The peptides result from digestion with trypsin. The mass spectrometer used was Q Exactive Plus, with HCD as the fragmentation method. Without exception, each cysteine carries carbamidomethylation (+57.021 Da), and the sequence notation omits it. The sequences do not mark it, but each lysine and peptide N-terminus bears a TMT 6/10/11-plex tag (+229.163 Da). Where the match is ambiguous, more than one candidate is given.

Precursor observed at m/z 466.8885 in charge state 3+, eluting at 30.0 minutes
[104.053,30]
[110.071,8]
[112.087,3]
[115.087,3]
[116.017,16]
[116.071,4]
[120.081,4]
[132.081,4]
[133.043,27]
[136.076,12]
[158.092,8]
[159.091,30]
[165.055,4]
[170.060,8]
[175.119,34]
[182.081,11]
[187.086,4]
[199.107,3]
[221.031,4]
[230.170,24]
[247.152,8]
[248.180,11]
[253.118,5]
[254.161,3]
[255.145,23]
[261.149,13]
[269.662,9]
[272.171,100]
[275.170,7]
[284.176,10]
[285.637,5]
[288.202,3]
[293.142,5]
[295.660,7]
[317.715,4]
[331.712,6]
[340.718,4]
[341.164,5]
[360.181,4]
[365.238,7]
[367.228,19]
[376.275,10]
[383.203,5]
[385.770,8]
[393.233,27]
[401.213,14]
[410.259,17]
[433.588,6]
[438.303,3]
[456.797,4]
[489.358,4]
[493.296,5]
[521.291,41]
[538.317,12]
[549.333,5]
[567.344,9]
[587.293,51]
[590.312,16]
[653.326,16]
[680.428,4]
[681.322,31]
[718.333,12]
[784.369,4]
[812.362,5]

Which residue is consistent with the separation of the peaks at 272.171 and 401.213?
The peaks are 129.042 apart, matching glutamate (E) with residue mass 129.043.

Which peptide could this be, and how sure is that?
YQCMWEPR
Certainty: near certain, 99%

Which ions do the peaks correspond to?
* 175.12 = y1
* 272.17 = y2
* 401.21 = y3
* 587.29 = y4
* 718.33 = y5
* 393.23 = b1
* 521.29 = b2
* 681.32 = b3
* 812.36 = b4
* 158.09 = y1-17
* 254.16 = y2-18
* 255.15 = y2-17
* 383.20 = y3-18
* 285.64 = y4-17^2+
* 365.24 = a1
* 493.30 = a2
* 653.33 = a3
* 784.37 = a4
* 104.05 = imm M
* 112.09 = imm R-17
* 133.04 = imm C(cam)
* 136.08 = imm Y
* 159.09 = imm W
* 230.17 = tag ion

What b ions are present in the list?
b1, b2, b3 and b4.